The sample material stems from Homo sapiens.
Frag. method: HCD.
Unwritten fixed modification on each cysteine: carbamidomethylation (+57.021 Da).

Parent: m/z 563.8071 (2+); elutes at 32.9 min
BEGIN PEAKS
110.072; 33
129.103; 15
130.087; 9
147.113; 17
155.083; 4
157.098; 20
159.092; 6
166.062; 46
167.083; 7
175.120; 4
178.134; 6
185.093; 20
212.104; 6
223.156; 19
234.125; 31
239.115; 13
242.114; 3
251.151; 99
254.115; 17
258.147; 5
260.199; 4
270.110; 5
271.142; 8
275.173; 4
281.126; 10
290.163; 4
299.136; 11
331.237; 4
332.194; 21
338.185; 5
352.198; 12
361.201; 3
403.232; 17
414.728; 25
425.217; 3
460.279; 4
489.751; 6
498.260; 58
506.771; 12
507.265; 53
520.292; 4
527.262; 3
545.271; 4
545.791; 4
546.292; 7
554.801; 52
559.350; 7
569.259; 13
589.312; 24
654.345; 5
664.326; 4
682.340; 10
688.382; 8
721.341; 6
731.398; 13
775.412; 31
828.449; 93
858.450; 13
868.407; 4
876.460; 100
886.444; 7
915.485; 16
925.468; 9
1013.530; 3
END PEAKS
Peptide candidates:
1) IHTSVWAGQK: 99%
Mods: none; Chemical formula: C51H79N15O14; Mass error: +5.8 ppm; Intensity explained: 57%; Bond coverage: 9 of 9; Source protein: Pre-mRNA-processing-splicing factor 8 (PRPF8, Q6P2Q9); Residues: 1822-1831; Species: Homo sapiens
Fragment annotation:
y8 876.460
b2 251.151
y9-H2O^2+ 498.260
y9^2+ 507.265
p-H2O^2+ 554.801
H immonium 110.072
y7 775.412
y5 589.312
y3 332.194
a2 223.156
y4 403.232
y1 147.113
y1-H2O 129.103
y8-H2O 858.450
internal-HT 239.115
b3 352.198
y1-NH3 130.087
y6 688.382
W immonium 159.092
y2-NH3 258.147
y2 275.173
b5-H2O 520.292
internal-HTSV 425.217
y9 1013.530